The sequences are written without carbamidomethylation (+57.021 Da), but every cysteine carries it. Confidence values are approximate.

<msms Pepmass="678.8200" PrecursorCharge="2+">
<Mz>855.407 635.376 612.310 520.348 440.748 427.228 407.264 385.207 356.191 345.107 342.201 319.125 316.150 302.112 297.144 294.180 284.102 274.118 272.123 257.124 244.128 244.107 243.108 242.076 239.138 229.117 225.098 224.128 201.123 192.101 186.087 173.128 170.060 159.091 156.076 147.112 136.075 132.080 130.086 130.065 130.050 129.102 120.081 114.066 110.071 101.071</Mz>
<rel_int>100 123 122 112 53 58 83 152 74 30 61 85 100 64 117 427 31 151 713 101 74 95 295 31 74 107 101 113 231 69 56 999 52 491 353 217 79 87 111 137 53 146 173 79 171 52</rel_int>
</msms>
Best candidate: SIDWGWGQAISH [confident]
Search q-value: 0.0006; Source protein: Meprin A subunit alpha (Mep1a, Q64230); Measured neutral mass: 1355.625 Da
Interpreted peaks:
- Imm-Q, 101.071
- Imm-H, 110.071
- y1, 156.076
- Imm-W, 159.091
- a2, 173.128
- internal GQ, 186.087
- b2, 201.123
- y2-18, 225.098
- internal ID, 229.117
- y2, 243.108
- internal WG, 244.107
- internal GQA, 257.124
- internal DW-28, 274.118
- internal DW, 302.112
- b3, 316.150
- y3, 356.191
- y4, 427.228
- y6, 612.310
- y8, 855.407

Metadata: Organism of origin: Rattus norvegicus. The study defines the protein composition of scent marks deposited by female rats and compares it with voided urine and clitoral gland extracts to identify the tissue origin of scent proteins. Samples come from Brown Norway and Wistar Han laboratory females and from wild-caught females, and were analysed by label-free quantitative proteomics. Recorded for this sample: method: nanoLC-MS/MS, data-dependent acquisition, label-free. Peptides were generated by digestion with trypsin.